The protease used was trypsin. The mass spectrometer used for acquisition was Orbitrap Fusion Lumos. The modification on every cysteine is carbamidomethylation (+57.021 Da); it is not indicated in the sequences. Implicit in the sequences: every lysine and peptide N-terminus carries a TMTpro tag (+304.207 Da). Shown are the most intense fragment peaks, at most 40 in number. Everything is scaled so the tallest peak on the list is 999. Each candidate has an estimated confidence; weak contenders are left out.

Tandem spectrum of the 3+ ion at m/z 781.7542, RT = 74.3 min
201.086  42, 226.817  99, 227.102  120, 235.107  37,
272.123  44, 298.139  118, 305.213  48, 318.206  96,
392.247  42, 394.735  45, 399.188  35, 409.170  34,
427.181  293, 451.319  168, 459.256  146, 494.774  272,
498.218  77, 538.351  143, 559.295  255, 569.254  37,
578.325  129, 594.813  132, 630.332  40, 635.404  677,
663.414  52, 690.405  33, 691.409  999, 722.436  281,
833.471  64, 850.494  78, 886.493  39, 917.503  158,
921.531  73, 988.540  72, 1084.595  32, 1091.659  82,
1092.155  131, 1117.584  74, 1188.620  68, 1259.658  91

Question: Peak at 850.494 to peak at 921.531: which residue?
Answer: The gap equals 71.037 and corresponds to alanine (A), which has a residue mass of 71.037.

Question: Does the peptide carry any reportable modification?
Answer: No, there is none to report.

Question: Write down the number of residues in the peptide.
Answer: The peptide is 16 residues long.

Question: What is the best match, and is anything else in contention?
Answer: SWLPEAEAAYAQSPSK
Match confidence: almost certain, 99%

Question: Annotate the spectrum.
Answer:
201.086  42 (EA internal), 226.817  99 (?), 227.102  120 (PE internal), 235.107  37 (AY internal),
272.123  44 (AEA internal), 298.139  118 (PEA internal), 305.213  48 (intact tag), 318.206  96 (y3^2),
392.247  42 (b1), 394.735  45 (?), 399.188  35 (?), 409.170  34 (?),
427.181  293 (PEAE internal), 451.319  168 (y1), 459.256  146 (?), 494.774  272 (?),
498.218  77 (PEAEA internal), 538.351  143 (y2), 559.295  255 (?), 569.254  37 (PEAEAA internal),
578.325  129 (b2), 594.813  132 (?), 630.332  40 (?), 635.404  677 (y3),
663.414  52 (a3), 690.405  33 (?), 691.409  999 (b3), 722.436  281 (y4),
833.471  64 (y5-NH3), 850.494  78 (y5), 886.493  39 (?), 917.503  158 (b5),
921.531  73 (y6), 988.540  72 (b6), 1084.595  32 (y7), 1091.659  82 (?),
1092.155  131 (?), 1117.584  74 (b7), 1188.620  68 (b8), 1259.658  91 (b9)